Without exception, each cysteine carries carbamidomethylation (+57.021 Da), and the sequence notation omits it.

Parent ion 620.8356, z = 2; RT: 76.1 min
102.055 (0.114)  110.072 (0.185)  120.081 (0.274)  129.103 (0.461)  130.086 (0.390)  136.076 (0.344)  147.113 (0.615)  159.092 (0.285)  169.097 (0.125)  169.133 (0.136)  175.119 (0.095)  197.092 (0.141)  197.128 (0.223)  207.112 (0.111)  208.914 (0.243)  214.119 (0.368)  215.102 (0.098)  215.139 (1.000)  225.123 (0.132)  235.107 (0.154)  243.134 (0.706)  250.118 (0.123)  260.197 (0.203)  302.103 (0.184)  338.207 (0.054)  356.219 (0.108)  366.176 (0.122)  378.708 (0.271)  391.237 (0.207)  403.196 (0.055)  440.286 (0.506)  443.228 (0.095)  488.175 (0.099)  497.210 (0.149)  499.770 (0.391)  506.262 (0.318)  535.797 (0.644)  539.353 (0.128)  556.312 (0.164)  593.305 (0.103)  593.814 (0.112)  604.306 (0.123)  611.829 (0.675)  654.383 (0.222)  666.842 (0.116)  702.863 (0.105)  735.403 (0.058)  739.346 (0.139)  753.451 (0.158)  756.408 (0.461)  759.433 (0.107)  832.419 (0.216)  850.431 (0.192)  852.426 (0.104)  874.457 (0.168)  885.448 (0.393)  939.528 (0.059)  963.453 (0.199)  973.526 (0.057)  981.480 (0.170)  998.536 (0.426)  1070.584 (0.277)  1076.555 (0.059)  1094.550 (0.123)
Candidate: ELLEHIDMLK
Probability: 0.99
Not ruled out: none close
PTMs: none
Molecular formula: C55H93N13O17S
Explained intensity: 58%
Cleavages seen: 8 of 9
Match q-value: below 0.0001
Precursor neutral mass: 1239.657 Da
Annotation:
  102.06 a1
  110.07 immonium H
  129.10 y1-18
  130.09 y1-17
  147.11 y1
  215.14 a2
  225.12 b2-18
  243.13 b2
  260.20 y2
  338.21 b3-18
  356.22 b3
  366.18 HID internal
  378.71 y6^2+
  391.24 y3
  443.23 y7^2+
  499.77 y8^2+
  506.26 y4
  556.31 y9^2+
  604.31 b5-18
  611.83 p-18^2+
  735.40 b6
  756.41 y6
  832.42 b7-18
  850.43 b7
  885.45 y7
  963.45 b8-18
  981.48 b8
  998.54 y8
  1094.55 b9

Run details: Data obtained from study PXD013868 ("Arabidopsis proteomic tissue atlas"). Sample from Arabidopsis thaliana. Sample conditions: strain: Columbia-0; genotype: wild type. The digesting enzyme was trypsin. MS2 spectra: HCD, acquired on Q Exactive HF.